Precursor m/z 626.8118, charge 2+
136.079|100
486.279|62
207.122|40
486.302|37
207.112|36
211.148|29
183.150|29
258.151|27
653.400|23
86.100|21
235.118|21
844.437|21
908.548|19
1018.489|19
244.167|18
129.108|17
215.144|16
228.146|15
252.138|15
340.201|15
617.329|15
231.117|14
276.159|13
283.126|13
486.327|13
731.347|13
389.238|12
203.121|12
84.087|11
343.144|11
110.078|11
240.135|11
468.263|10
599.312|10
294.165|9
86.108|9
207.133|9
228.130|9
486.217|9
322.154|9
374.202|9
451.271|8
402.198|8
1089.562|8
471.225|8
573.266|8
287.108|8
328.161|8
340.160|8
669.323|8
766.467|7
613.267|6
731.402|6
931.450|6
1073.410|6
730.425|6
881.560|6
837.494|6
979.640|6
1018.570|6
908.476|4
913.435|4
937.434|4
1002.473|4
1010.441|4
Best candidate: YASSLNMPLEK (very high)
Chemical formula: C55H89N13O18S
Calculated mass: 1251.6169 Da
Observed mass: 1251.609 Da
Order taken from the database: E10-K11
Ions assigned:
- 276.159: y2+
- 389.238: y3+
- 486.302: y4+
- 617.329: y5+
- 731.402: y6+
- 844.437: y7+
- 1018.489: y9+
- 1089.562: y10+
- 258.151: y2-H2O+
- 468.263: y4-H2O+
- 599.312: y5-H2O+
- 136.079: a1+
- 207.112: a2+
- 343.144: int NMP
- 402.198: int SSLN
- 471.225: int MPLE

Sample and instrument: Bacterial cell lysates digested with trypsin, with phosphopeptide analysis; LC-MS/MS on Q Exactive and TripleTOF 5600 instruments. The sample: organism: Helicobacter pylori. Digestion protease: trypsin.